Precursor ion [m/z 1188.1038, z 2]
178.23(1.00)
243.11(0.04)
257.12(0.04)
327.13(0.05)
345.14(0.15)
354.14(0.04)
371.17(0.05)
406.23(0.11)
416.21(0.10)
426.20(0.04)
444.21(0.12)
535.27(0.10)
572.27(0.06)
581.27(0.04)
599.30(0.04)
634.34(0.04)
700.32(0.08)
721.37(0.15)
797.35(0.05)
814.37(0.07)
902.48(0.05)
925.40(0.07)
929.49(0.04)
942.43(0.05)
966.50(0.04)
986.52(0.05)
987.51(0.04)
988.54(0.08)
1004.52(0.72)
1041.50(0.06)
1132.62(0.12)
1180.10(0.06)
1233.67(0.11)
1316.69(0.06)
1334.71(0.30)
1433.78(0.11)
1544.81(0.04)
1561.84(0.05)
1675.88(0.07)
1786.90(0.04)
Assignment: AASDVQQNQVTTKPSVSVESTAK, probability 0.99
PTMs: none; Monoisotopic mass: 2374.1976 Da; Error: -1.9 ppm; Backbone bonds with an ion: 14 of 22; Measured neutral mass: 2374.193 Da
Peak assignments:
243.11,int. QN
257.12,int. QQ
327.13,b4-H2O
345.14,b4
371.17,int. QQN
406.23,y4
416.21,a5
426.20,b5-H2O
444.21,b5
535.27,y5
572.27,b6
634.34,y6
700.32,b7
721.37,y7
797.35,b8-NH3
814.37,b8
902.48,y17 2+
925.40,b9-NH3
942.43,b9
966.50,y18 2+
986.52,y10-H2O
1004.52,y10
1041.50,b10
1132.62,y11
1233.67,y12
1334.71,y13
1433.78,y14
1544.81,y15-NH3
1561.84,y15
1675.88,y16
1786.90,y17-NH3

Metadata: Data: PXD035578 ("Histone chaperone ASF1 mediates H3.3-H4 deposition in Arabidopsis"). The sample was obtained from Arabidopsis thaliana. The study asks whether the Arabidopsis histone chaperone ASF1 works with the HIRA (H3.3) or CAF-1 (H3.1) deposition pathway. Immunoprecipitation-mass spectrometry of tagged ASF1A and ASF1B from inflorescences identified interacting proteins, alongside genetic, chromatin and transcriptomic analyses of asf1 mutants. Sample conditions: strain: Col-0; method: IP-MS, 140 min gradient, Orbitrap. Proteins were cut into peptides with trypsin. The spectra were recorded with HCD fragmentation.